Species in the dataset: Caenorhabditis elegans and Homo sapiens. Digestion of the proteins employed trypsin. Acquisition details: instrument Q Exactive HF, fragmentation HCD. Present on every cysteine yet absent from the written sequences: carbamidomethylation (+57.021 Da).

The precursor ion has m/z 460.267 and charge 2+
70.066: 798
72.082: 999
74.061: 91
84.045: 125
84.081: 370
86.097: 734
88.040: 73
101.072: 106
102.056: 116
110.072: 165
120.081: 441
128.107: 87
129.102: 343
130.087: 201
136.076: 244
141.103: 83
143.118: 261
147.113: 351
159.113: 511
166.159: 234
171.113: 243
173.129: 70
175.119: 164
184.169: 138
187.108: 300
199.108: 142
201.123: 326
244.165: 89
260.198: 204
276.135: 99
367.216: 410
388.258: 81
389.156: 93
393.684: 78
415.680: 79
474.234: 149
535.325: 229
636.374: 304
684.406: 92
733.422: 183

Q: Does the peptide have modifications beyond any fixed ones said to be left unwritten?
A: None.

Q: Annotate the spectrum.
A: imm V (72.082) | imm P (70.066) | imm L/I (86.097) | a(2) (159.113) | imm F (120.081) | y(6) 2+ (367.216) | imm K-NH3 (84.081) | y(1) (147.113) | y(1)-H2O (129.102) | y(5) (636.374) | b(2) (187.108) | internal-PT-CO (171.113) | y(4) (535.325) | y(2) (260.198) | y(1)-NH3 (130.087) | y(6) (733.422) | internal-PTFQ (474.234) | internal-PT (199.108) | imm Q-NH3 (84.045) | imm Q (101.072) | internal-FQ (276.135) | imm T (74.061) | y(3) (388.258)

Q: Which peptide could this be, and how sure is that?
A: VSPTFQLK
Estimated confidence: firm, 99%

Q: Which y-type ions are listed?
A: y1, y2, y3, y4, y5 and y6.